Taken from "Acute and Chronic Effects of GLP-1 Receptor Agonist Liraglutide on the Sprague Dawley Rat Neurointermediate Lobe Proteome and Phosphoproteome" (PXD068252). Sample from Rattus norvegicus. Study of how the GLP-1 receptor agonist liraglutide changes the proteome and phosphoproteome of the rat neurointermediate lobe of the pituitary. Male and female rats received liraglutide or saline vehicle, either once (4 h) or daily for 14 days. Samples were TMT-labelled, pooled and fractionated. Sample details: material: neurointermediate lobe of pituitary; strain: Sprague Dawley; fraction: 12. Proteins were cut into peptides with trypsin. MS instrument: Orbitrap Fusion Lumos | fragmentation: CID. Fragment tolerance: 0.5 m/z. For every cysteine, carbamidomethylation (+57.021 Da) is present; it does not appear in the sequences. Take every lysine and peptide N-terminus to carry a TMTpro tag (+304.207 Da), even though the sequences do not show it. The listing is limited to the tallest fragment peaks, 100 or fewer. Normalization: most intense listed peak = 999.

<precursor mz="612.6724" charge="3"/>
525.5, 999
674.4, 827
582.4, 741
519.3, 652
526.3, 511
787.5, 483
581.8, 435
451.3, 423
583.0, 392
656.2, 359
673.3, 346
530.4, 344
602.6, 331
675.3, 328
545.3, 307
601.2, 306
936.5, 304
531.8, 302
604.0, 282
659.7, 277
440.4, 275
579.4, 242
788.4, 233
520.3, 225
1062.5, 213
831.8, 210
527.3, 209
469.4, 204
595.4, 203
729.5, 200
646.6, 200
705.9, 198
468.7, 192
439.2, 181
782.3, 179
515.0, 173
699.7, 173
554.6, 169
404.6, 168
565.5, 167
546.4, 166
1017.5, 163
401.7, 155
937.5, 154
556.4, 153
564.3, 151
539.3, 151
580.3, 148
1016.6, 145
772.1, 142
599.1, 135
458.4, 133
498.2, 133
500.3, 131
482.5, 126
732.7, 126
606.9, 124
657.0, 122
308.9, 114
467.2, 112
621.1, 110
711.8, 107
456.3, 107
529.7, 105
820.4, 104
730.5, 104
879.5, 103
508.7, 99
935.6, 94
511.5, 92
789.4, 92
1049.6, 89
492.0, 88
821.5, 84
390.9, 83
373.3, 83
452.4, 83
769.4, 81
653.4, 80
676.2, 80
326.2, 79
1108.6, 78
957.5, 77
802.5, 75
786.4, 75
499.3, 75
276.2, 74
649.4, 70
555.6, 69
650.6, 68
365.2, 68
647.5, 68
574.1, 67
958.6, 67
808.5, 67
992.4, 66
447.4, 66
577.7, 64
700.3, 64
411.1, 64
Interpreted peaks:
| m/z | ion |
|---|---|
| 373.3 | y3 |
| 545.3 | y5 |
| 674.4 | y6 |
| 787.5 | y7 |
| 957.5 | y9 |
| 515.0 | y10²⁺ |
| 564.3 | b2 |
| 808.5 | b4 |
| 879.5 | b5 |
| 936.5 | b6 |
| 1049.6 | b7 |
| 525.5 | b7²⁺ |
| 581.8 | b8²⁺ |
| 646.6 | b9²⁺ |
| 732.7 | b11²⁺ |
| 831.8 | b13²⁺ |
| 606.9 | prec-H2O³⁺ |
| 675.3 | y6 M+1 |
| 788.4 | y7 M+1 |
| 937.5 | b6 M+1 |
Best match: VCPFAGILEN[Deamidated]GVVR
Estimated confidence: 95%
Other candidates: -
Formula: C76[13C]7H135N19[15N]2O23S
Calculated mass: 1834.9936 Da
Precursor error: +1.0 ppm
Matched intensity: 29%
Backbone bonds with an ion: 9 of 13
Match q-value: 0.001
Protein match: Beta-2-glycoprotein 1 (Apoh, P26644)
Precursor neutral mass: 1834.995 Da
Order not shown by the fragments: V1-C2, P3-F4, N10-G11